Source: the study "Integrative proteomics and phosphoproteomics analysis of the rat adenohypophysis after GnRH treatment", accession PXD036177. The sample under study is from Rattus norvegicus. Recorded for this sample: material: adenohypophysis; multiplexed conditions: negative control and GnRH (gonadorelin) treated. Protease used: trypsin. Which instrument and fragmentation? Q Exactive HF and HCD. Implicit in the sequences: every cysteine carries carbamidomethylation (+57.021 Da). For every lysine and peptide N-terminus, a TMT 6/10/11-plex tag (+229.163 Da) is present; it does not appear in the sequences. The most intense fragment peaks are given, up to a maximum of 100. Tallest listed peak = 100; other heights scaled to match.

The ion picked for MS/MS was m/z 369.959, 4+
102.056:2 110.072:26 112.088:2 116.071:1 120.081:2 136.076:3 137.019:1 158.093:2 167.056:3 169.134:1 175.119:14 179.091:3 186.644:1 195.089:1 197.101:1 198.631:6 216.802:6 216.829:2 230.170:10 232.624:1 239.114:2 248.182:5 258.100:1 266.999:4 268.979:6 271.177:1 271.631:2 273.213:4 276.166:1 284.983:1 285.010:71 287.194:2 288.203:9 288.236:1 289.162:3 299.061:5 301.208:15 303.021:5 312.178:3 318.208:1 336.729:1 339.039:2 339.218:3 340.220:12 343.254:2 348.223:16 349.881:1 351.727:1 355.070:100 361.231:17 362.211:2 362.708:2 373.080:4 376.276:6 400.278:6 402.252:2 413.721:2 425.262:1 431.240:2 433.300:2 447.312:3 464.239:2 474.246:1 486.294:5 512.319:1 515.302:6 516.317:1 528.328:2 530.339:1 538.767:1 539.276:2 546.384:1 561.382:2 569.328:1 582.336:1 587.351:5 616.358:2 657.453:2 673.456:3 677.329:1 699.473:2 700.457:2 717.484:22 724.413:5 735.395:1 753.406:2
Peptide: AVDTHHGEILR (0.99)
Mods: only the fixed ones
Intensity explained: 25%
Bond coverage: 10 of 10
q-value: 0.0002
Protein match: Scavenger receptor class A, member 3 (Scara3, D3ZPA7)
Taxon: Rattus norvegicus
Ion assignments: immonium E at 102.06, immonium H at 110.07, immonium R-NH3 at 112.09, y1-NH3+ at 158.09, y1+ at 175.12, cleaved tag at 230.17, y2-NH3+ at 271.18, a1+ at 273.21, y2+ at 288.20, b1+ at 301.21, y6++ at 362.71, b2+ at 400.28, y7++ at 431.24, b7++ at 474.25, y4-H2O+ at 512.32, b3+ at 515.30, y4+ at 530.34, b8++ at 538.77, y9++ at 539.28, y5+ at 587.35, b4+ at 616.36, y6+ at 724.41, b5-H2O+ at 735.40, b5+ at 753.41